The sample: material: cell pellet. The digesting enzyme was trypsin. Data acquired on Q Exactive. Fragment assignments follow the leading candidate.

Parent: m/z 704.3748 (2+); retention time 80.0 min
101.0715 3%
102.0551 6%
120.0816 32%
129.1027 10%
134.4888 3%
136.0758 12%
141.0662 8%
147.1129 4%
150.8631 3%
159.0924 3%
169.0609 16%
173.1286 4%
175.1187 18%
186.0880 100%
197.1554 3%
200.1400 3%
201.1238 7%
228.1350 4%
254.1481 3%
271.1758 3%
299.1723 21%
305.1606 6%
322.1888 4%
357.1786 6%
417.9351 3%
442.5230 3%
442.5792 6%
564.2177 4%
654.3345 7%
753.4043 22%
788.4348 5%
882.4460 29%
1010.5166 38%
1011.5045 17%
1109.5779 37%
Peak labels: 175.1187 [y1], 322.1888 [y2], 654.3345 [y5], 753.4043 [y6], 882.4460 [y7], 1010.5166 [y8], 1109.5779 [y9], 186.0880 [b2], 299.1723 [b3], 305.1606 [y2-NH3], 169.0609 [b2-NH3], 271.1758 [a3], 200.1400 [internal-NI-CO], 228.1350 [internal-NI], 357.1786 [internal-VQE], 101.0715 [Q immonium], 102.0551 [E immonium], 120.0816 [F immonium]
Possible identities:
1. ANIVQEVFNAFR (99%)
Modified residues: none
Calculated mass: 1406.7306 Da
Matched intensity: 78%
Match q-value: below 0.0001
Stretches of unproven order: A1-N2, F8-A10